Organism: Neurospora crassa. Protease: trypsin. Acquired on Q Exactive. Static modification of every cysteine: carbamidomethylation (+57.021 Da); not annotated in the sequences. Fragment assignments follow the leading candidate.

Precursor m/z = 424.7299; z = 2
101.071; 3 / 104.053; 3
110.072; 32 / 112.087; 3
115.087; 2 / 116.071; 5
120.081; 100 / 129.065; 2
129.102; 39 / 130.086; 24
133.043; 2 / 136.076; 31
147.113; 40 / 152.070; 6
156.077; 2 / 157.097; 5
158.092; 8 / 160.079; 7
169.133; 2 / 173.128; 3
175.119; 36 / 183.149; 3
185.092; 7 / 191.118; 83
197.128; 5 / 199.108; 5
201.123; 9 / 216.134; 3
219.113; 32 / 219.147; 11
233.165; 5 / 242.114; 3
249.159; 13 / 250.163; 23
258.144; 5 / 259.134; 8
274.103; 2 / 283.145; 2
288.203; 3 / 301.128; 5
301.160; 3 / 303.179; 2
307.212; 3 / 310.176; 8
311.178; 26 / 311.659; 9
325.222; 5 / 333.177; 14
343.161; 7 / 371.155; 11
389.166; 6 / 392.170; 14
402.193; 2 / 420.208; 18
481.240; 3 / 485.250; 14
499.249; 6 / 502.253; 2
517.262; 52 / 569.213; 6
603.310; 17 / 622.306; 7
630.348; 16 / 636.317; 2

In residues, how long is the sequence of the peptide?
Residue count: 8.

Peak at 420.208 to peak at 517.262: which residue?
The distance between the peaks is 97.054, which fits the residue mass of proline (P), 97.053.

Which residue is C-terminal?
Lysine, written K.

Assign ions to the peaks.
120.081 imm. F | 191.118 a2 | 517.262 y5 | 147.113 y1 | 129.102 y1-H2O | 219.113 b2 | 130.086 y1-NH3 | 420.208 y4 | 630.348 y6 | 333.177 y3 | 371.155 int. PSGE | 259.134 y5²⁺ | 185.092 int. PS | 499.249 y5-H2O | 258.144 y2-H2O | 157.097 int. PS-CO | 242.114 int. PSG | 274.103 int. SGE

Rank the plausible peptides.
1) AFLPSGEK [98%]

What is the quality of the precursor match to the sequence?
By calculation the m/z is 424.7293, which means an error of +1.5 ppm.

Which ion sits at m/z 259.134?
The peak at m/z 259.134 is assigned to y5²⁺, which represents the last 5 residues (PSGEK), charge 2+.

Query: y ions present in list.
y1, y3, y4, y5 and y6.